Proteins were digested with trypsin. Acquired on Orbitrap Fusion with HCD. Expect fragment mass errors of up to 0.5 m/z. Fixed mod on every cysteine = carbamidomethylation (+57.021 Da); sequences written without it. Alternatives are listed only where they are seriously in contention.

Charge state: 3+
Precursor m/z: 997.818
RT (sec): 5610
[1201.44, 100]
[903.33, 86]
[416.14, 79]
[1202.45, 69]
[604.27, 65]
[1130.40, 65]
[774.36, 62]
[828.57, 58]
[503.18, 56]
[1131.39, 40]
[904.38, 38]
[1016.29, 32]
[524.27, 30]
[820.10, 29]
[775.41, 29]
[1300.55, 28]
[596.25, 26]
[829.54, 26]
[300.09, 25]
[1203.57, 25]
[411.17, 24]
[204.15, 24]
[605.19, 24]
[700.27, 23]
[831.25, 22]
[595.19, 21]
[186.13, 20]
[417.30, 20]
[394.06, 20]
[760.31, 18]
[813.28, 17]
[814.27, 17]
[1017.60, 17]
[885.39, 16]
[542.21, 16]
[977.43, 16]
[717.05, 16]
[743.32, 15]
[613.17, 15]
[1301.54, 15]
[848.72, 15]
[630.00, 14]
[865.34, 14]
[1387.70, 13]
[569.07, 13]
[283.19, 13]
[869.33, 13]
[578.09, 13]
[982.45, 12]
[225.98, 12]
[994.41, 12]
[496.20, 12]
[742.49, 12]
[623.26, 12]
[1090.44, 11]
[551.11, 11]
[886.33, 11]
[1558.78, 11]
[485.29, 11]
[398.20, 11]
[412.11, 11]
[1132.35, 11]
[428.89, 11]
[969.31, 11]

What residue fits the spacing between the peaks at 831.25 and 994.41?
The gap equals 163.16 and corresponds to tyrosine (Y), which has a residue mass of 163.06.

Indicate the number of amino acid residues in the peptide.
Length: 29 residues.

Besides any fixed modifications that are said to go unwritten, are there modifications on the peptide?
Modifications to report: none.

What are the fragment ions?
204.15 is y2, 416.14 is y4, 503.18 is y5, 604.27 is y6, 903.33 is y9, 1016.29 is y10, 1130.40 is y11, 1201.44 is y12, 1300.55 is y13, 1387.70 is y14, 1558.78 is y16, 828.57 is y17^2, 428.89 is b4, 542.21 is b5, 613.17 is b6, 760.31 is b7, 831.25 is b8, 994.41 is b9, 398.20 is y4-H2O, 700.27 is y7-NH3, 225.98 is b2-H2O, 411.17 is b4-H2O, 524.27 is b5-H2O, 595.19 is b6-H2O, 596.25 is b6-NH3, 743.32 is b7-NH3, 813.28 is b8-H2O, 977.43 is b9-NH3, 1090.44 is b10-NH3, 774.36 is y8 or b14^2, 885.39 is y18^2 or y9-H2O, 417.30 is y4 iso1, 605.19 is y6 iso1, 904.38 is y9 iso1, 1131.39 is y11 iso1, 1202.45 is y12 iso1, 1301.54 is y13 iso1

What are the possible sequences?
ENGQIAFAYLDNPNGSVANIEGITSPDGK
Conf.: firm, 99%
Next best: -

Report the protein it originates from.
Phosphoribosylamine--glycine ligase (purD, D6GSD6), residues 1586 to 1614.

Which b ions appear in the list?
b4, b5, b6, b7, b8 and b9.